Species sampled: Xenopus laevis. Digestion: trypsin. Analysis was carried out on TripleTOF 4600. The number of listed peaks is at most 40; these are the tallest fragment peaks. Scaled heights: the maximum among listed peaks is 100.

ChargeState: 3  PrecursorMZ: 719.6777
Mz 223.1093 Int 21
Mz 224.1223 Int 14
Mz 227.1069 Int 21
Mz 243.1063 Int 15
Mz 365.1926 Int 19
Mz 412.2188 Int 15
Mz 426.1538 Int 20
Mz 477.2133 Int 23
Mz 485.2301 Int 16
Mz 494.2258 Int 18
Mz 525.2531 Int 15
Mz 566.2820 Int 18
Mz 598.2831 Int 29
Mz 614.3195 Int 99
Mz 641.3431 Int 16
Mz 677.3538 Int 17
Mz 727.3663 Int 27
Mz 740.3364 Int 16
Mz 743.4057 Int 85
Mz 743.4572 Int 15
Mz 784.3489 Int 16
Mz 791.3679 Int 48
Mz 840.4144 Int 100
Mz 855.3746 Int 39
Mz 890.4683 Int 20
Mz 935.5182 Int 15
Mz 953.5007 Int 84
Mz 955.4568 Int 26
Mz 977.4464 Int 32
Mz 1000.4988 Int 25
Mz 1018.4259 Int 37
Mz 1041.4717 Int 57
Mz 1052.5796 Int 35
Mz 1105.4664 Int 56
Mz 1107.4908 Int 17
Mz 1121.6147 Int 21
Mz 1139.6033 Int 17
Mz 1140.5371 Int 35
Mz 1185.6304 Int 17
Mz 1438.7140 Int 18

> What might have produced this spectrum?
KQEDIPELVSYDM(ox)VEM(ox)AK (confident, 99%)

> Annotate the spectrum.
365.1926 → y_3+
494.2258 → y_4+
740.3364 → y_6+
855.3746 → y_7+
1018.4259 → y_8+
1105.4664 → y_9+
614.3195 → b_5+
840.4144 → b_7+
953.5007 → b_8+
1052.5796 → b_9+
1139.6033 → b_10+
477.2133 → y_4-NH3+
791.3679 → y_7-CH4SO+
1140.5371 → y_10-CH4SO+
1121.6147 → b_10-H2O+

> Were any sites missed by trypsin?
Uncut after K1; total 1.

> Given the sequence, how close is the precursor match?
Calculated m/z: 719.6745; error: +4.4 ppm.

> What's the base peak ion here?
At m/z 840.4144: b_7+, corresponding to the first 7 residues (KQEDIPE), charge 1+.